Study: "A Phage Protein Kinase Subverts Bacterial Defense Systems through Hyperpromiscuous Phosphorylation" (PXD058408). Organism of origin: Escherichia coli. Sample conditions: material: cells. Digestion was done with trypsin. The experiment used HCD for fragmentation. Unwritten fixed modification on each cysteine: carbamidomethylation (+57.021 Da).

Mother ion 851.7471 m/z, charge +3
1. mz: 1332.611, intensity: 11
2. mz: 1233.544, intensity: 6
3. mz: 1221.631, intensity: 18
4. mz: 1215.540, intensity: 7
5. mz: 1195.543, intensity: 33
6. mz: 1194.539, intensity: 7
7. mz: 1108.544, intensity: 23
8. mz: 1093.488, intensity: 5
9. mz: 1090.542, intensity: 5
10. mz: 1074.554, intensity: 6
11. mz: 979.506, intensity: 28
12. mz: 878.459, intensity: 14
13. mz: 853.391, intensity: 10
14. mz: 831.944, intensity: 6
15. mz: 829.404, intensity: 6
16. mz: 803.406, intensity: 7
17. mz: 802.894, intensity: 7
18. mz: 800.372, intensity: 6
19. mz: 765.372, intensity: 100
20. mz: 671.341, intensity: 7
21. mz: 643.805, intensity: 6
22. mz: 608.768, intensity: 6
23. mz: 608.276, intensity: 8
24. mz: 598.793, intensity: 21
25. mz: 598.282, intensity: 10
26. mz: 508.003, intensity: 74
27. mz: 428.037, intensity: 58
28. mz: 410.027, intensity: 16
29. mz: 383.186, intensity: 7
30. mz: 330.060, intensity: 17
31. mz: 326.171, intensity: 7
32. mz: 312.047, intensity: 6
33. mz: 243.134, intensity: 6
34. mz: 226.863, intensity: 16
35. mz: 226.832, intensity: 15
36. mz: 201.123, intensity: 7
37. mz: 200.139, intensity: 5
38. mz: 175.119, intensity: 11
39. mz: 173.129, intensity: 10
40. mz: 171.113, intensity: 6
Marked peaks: 173.129 -> int TV-28 | 175.119 -> y1 | 200.139 -> b2 | 201.123 -> int TV | 243.134 -> int IE | 383.186 -> y6^2 | 608.276 -> b11-18^2 | 608.768 -> b11-17^2 | 671.341 -> b6 | 765.372 -> y6 | 800.372 -> b7 | 829.404 -> b15-18^2 | 878.459 -> y7 | 979.506 -> y8 | 1090.542 -> y9-18 | 1108.544 -> y9 | 1215.540 -> b11-18 | 1221.631 -> y10 | 1233.544 -> b11 | 1332.611 -> b12
ID: AKEDNIEM[Oxidation]QGTVLETLPNTMFR
Conf.: 90%
Modifications: oxidation on M8
Theoretical neutral mass: 2552.2251 Da
Bond coverage: 10 of 21
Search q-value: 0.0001
Protein: Translation initiation factor IF-1 (infA, P69224)
Residues: 2-23
Protein's organism: Escherichia coli
Precursor neutral mass: 2552.219 Da
Order not fixed by the main ion series: A1-K2, E3-I6, M8-T11, P17-F21